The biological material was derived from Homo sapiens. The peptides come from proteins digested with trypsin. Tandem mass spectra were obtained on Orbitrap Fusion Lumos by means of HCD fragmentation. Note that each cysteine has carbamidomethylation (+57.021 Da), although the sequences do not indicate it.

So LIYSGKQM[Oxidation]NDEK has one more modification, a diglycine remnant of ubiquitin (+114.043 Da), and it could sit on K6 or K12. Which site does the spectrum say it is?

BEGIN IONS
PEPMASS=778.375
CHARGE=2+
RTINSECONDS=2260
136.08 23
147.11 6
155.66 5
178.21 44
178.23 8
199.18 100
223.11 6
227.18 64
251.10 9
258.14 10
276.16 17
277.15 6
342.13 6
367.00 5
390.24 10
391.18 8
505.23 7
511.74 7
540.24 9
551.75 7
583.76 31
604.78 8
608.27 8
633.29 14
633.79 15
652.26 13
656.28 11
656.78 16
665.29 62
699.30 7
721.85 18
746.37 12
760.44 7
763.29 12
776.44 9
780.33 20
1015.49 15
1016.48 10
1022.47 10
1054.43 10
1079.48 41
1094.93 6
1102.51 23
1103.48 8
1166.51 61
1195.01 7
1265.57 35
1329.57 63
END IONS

A fit to y_2 at 276.16, y_5 at 652.26 and y_6 at 780.33 is obtained with K6 and not with K12. The modified residue is K6: LIYSGK[GG]QM[Oxidation]NDEK.

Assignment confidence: very high
Identified fragments: 136.08 Imm-Y | 147.11 y_1 | 199.18 a_2 | 223.11 int(YS-CO) | 227.18 b_2 | 251.10 int(YS) | 258.14 y_2-H2O | 276.16 y_2 | 277.15 int(IY) | 390.24 b_3 | 391.18 y_3 | 505.23 y_4 | 511.74 y_7++ | 540.24 y_8++ | 583.76 y_9++ | 633.29 y_10-CH4SO++ | 633.79 y_10-CH4SO++ iso1 | 652.26 y_5 | 656.28 y_10-H2O++ | 656.78 y_10-NH3++ | 665.29 y_10++ | 721.85 y_11++ | 763.29 y_6-NH3 | 776.44 b_6 | 780.33 y_6 | 1022.47 y_7 | 1079.48 y_8 | 1102.51 y_9-CH4SO | 1166.51 y_9 | 1265.57 y_10-CH4SO | 1329.57 y_10